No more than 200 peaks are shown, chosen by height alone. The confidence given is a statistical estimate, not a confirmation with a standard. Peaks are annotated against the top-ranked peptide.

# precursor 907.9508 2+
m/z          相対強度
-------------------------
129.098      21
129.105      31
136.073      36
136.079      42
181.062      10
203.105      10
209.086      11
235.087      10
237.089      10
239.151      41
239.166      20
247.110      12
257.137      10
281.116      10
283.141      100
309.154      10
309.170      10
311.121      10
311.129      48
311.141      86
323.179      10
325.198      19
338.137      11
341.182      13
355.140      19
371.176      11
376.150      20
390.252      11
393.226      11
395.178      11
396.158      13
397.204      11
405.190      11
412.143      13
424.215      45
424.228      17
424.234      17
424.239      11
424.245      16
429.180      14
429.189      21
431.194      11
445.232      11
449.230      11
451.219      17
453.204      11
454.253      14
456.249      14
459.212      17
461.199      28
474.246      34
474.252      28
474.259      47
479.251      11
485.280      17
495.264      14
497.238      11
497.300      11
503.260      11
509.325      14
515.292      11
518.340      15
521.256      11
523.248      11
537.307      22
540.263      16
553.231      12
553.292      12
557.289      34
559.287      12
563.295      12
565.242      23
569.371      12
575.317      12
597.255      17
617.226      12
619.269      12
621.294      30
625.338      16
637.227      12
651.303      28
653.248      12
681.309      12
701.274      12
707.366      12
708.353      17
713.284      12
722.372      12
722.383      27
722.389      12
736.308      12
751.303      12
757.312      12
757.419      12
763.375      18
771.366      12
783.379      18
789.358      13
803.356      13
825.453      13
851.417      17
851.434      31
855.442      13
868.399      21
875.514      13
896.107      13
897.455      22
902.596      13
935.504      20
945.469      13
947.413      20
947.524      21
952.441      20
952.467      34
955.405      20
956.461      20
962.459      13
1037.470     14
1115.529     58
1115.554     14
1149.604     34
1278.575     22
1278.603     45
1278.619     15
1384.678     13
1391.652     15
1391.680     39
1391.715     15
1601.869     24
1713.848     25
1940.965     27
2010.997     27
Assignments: 129.105 [y1-H2O]; 136.079 [immonium Y]; 283.141 [a2]; 311.141 [b2]; 424.228 [b3]; 456.249 [y4-H2O]; 474.259 [y4]; 537.307 [b4]; 557.289 [y5-H2O]; 722.372 [y6]; 851.417 [y7]; 952.467 [y8]; 1115.529 [y9]; 1278.603 [y10]; 1391.680 [y11]
Candidates, best first:
  FYLLYYTEFTPTEK: very high, 99%
Elemental formula: C90H123N15O25
Theoretical neutral mass: 1813.8815 Da
Precursor mass error: +3.1 ppm
Cleavages seen: 8 of 13
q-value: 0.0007
Source protein: Beta-2-microglobulin (B2M, P61769)
Residues: 82-95
Organism: Homo sapiens
Observed mass: 1813.887 Da

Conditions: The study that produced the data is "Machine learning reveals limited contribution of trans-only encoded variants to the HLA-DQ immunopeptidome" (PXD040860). The specimen is from Homo sapiens. Sample conditions: run type: fraction series; strain: IHW09013; material: HLA-homozygous B lymphoblastoid cells; medium: RPMI with 15% fetal bovine serum and sodium pyruvate; extract: HLA-DQ-bound peptides (SPVL3 antibody affinity eluate); fraction: RP-HPLC fraction 27. There was no protease digestion in this experiment. Data acquired on TripleTOF 5600.